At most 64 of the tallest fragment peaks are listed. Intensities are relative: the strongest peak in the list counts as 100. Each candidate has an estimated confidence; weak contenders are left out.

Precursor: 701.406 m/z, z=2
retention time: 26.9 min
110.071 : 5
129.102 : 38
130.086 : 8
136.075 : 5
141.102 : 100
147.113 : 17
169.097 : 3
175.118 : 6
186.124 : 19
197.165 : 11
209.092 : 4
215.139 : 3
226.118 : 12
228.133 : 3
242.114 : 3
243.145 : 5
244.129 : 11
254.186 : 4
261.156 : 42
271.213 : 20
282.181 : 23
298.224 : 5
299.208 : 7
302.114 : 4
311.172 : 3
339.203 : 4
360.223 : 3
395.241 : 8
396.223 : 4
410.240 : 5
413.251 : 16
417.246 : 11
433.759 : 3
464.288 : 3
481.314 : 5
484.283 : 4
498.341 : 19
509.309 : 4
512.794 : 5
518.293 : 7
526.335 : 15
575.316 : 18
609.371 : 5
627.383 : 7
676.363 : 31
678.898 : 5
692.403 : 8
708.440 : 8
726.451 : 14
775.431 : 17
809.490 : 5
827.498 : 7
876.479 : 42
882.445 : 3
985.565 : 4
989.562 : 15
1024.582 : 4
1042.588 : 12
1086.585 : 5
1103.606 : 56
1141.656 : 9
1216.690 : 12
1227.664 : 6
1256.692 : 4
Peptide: K(cam)INITVTGTGVNK
Confidence: 0.50
Other contenders: (cam)-KINITVTGTGVNK (0.40)
Assignments, assuming the first:
m/z 147.11: y1
m/z 261.16: y2
m/z 360.22: y3
m/z 417.25: y4
m/z 518.29: y5
m/z 575.32: y6
m/z 676.36: y7
m/z 775.43: y8
m/z 876.48: y9
m/z 989.56: y10
m/z 1103.61: y11
m/z 1216.69: y12
m/z 299.21: b2
m/z 413.25: b3
m/z 526.34: b4
m/z 627.38: b5
m/z 726.45: b6
m/z 827.50: b7
m/z 985.57: b9
m/z 1042.59: b10
m/z 1141.66: b11
m/z 129.10: y1-H2O
m/z 130.09: y1-NH3
m/z 243.15: y2-H2O
m/z 244.13: y2-NH3
m/z 1086.59: y11-NH3
m/z 282.18: b2-NH3
m/z 395.24: b3-H2O
m/z 396.22: b3-NH3
m/z 509.31: b4-NH3
m/z 609.37: b5-H2O
m/z 708.44: b6-H2O
m/z 809.49: b7-H2O
m/z 433.76: b8-H2O++
m/z 484.28: b9-H2O++
m/z 1024.58: b10-H2O
m/z 512.79: b10-H2O++
m/z 271.21: a2
m/z 498.34: a4
m/z 692.40: p-H2O++
m/z 215.14: internal IT
m/z 228.13: internal IN

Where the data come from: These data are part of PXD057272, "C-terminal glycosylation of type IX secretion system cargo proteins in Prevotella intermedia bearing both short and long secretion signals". Sample organism: Prevotella intermedia ATCC 25611 = DSM 20706. Recorded for this sample: strain: ATCC 25611; medium: brain-heart infusion and tryptic soy broth with hemin, vitamin K and cysteine; time: 24 h growth. Proteins were cut into peptides with trypsin. Acquired on Orbitrap Fusion Lumos.